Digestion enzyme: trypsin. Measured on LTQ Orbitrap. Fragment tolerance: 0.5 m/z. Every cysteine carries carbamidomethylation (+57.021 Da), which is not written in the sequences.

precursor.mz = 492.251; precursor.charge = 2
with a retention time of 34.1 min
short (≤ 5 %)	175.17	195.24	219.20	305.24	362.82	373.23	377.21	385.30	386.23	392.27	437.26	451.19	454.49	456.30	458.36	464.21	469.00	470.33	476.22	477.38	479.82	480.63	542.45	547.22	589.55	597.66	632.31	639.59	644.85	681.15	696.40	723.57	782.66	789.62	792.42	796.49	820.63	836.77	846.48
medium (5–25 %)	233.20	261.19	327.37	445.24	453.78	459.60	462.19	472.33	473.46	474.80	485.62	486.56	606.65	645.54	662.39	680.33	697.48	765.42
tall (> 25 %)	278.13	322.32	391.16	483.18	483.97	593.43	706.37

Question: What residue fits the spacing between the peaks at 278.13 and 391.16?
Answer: The residue mass of leucine or isoleucine (L/I) is 113.08, which matches the gap of 113.03.

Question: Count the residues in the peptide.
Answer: 8 residues long.

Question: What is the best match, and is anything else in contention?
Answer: YNLVGDFR - 98%

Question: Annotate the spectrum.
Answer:
- y_2, 322.32
- y_5, 593.43
- y_6, 706.37
- precursor-H2O++, 483.18
- b_3, 391.16
- b_2, 278.13
- b_6, 662.39
- b_4-NH3, 473.46
- b_2-NH3, 261.19
- b_4-H2O, 472.33
- y_1, 175.17
- y_4-H2O, 476.22
- y_3, 437.26
- b_5, 547.22
- b_3-H2O, 373.23
- b_3 M+1, 392.27
- y_2-NH3, 305.24
- b_7-NH3, 792.42

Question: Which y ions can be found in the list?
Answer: y1, y2, y3, y5 and y6.

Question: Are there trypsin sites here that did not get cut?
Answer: None were missed.